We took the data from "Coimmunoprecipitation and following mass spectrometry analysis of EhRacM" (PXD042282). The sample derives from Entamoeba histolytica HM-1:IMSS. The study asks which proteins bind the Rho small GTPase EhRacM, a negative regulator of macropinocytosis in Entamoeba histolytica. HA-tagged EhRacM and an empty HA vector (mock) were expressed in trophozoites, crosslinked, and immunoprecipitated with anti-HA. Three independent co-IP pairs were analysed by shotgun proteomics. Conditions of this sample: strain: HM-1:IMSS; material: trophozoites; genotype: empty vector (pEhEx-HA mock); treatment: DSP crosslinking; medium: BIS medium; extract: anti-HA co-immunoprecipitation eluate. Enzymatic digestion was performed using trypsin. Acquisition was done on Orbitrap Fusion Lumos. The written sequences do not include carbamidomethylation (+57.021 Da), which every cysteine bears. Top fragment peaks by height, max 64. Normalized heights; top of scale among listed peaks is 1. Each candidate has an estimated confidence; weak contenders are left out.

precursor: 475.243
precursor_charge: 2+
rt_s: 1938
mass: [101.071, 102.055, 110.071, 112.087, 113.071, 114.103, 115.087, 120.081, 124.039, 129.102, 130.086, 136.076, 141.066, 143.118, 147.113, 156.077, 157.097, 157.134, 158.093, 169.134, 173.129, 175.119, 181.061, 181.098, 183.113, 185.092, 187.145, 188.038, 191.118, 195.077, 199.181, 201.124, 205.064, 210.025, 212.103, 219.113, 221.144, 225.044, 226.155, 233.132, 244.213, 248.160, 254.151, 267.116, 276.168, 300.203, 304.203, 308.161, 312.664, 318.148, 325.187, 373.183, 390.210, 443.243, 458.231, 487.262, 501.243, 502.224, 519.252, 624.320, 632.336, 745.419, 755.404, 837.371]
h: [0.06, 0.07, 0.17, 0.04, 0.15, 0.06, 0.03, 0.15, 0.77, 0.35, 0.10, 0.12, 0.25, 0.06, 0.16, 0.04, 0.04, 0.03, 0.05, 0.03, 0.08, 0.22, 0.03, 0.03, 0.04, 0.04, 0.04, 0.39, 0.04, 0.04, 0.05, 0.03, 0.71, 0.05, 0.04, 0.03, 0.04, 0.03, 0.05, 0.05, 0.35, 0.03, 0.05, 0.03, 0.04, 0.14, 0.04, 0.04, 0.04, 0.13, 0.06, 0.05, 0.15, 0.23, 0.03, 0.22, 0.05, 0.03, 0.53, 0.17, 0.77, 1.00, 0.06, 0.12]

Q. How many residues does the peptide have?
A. 8 residues long.

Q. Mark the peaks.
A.
* 175.12 = y1 +R
* 276.17 = y2 +T
* 390.21 = y3 +N
* 519.25 = y4 +E
* 632.34 = y5 +L
* 745.42 = y6 +L
* 205.06 = b2 +GM(ox)
* 318.15 = b3 +L
* 158.09 = y1-NH3
* 373.18 = y3-NH3
* 501.24 = y4-H2O
* 502.22 = y4-NH3
* 308.16 = y5-NH3++
* 141.07 = b2-CH4SO
* 254.15 = b3-CH4SO
* 443.24 = prec-CH4SO++
* 102.06 = immonium E
* 112.09 = immonium R-NH3

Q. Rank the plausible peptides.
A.
  GM(ox)LLENTR, probability 99%

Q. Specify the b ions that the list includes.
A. b2 and b3.

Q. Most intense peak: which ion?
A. m/z: 745.419 | Ion: y6 | Description: the last 6 residues (LLENTR), charge 1+